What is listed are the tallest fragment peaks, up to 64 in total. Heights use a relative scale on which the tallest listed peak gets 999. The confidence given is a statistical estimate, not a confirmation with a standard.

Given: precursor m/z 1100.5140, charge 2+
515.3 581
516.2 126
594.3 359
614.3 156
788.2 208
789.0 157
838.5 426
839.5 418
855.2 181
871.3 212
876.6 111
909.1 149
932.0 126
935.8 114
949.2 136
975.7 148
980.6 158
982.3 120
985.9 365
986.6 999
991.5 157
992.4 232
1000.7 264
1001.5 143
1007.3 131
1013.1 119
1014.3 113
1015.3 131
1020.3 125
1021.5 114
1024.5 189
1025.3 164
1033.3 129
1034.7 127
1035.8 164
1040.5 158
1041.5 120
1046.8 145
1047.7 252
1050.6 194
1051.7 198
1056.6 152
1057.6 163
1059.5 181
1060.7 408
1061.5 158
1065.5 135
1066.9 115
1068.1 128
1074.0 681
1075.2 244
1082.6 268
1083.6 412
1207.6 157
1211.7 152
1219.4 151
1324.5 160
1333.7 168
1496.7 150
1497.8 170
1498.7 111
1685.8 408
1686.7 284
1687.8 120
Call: TQPYDVYDQVDFDVPVGSR
P(correct): 90%
Next best: none in contention
Modified residues: none | Error: +0.6 ppm | Share of listed intensity explained: 22% | Bonds covered: 8 of 18 | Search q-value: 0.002 | Protein: NADH dehydrogenase [ubiquinone] iron-sulfur protein 2, mitochondrial (NDUFS2, A0A0D9S3D8) | Protein positions: 305-323 | Order taken from the database: T1-Q2, P3-V6, Q9-V10, F12-D13, P15-R19
Identified fragments: y(5) (515.3); y(6) (614.3); y(8) (876.6); y(9) (991.5); y(12) (1333.7); y(13) (1496.7); y(17)^2+ (985.9); b(8) (982.3); b(11) (1324.5); b(14) (1685.8); y(5) 13C (516.2); y(13) 13C (1497.8); b(14) 13C (1686.7)

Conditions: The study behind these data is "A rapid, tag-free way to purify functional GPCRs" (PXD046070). Organism: Chlorocebus aethiops. Sample details: material: affinity-purified beta2 adrenergic receptor fractions, gel band; treatment: Galpha C-terminal peptide affinity purification. Enzyme: trypsin. The measurements used Orbitrap Fusion as the mass spectrometer and CID for fragmentation. Fragment tolerance: 0.5 m/z.